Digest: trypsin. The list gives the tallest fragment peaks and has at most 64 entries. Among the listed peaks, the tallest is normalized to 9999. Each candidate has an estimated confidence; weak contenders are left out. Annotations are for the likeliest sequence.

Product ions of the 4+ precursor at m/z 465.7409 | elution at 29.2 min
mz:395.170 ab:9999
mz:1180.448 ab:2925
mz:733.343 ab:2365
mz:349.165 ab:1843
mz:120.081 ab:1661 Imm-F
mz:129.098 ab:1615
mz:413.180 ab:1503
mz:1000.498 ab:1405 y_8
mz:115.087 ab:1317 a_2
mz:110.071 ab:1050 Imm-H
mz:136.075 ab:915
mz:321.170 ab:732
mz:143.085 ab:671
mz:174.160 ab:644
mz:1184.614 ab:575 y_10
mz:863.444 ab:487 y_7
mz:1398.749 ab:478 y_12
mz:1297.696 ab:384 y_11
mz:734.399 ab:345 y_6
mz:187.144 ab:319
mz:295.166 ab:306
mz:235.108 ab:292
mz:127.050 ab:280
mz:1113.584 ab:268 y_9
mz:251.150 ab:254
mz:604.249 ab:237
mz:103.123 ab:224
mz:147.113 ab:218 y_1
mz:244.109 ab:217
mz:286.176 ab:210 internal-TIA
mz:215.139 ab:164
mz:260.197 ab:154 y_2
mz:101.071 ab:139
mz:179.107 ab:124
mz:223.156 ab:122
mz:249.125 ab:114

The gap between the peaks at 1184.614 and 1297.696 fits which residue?
The gap is 113.082, which matches leucine or isoleucine (L/I), residue mass 113.084.

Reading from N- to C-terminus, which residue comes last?
Lysine, K.

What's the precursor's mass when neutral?
Multiplying (m/z − 1.00728) by 4 gives a neutral mass of 1858.934 Da.

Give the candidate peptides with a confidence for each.
AAGDFTIAIHEAEHHIK
Confidence: 99%
Other contenders: none close

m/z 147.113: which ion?
The signal at m/z 147.113 is annotated y_1: the last residue (K), charge 1+.

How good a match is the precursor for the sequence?
Calculated m/z 465.7404 implies an error of +1.0 ppm.

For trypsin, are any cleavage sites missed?
No missed sites.

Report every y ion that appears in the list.
y1, y2, y6, y7, y8, y9, y10, y11 and y12.